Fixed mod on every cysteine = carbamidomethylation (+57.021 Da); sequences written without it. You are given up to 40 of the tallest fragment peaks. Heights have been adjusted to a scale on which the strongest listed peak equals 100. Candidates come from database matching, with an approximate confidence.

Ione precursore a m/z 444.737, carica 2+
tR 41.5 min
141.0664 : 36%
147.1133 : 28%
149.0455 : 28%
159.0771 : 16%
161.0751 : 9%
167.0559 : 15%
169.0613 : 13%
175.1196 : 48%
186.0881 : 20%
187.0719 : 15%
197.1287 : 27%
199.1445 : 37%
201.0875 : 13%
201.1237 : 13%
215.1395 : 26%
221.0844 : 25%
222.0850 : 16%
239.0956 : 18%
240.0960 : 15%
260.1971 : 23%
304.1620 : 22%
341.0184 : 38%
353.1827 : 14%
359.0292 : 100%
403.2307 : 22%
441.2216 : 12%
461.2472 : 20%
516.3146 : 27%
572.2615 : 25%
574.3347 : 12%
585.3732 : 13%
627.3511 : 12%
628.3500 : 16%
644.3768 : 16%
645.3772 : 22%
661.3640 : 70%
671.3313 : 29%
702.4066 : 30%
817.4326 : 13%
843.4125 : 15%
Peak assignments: 147.1133 [y_1] | 159.0771 [a_2] | 169.0613 [b_2-H2O] | 187.0719 [b_2] | 240.0960 [b_3-H2O] | 260.1971 [y_2] | 702.4066 [y_6] | 817.4326 [y_7]
Sequence: ADAEELLK
Confidence in the match: confident, 98%
Theoretical neutral mass: 887.4600 Da | Explained intensity: 16% | Cleavages seen: 4 of 7 | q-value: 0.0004 | Observed mass: 887.459 Da | Residues the ladder does not order: A3-L6

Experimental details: Derived from Chlamydomonas reinhardtii. For digestion, trypsin was used. Instrument of acquisition: Orbitrap Exploris 480.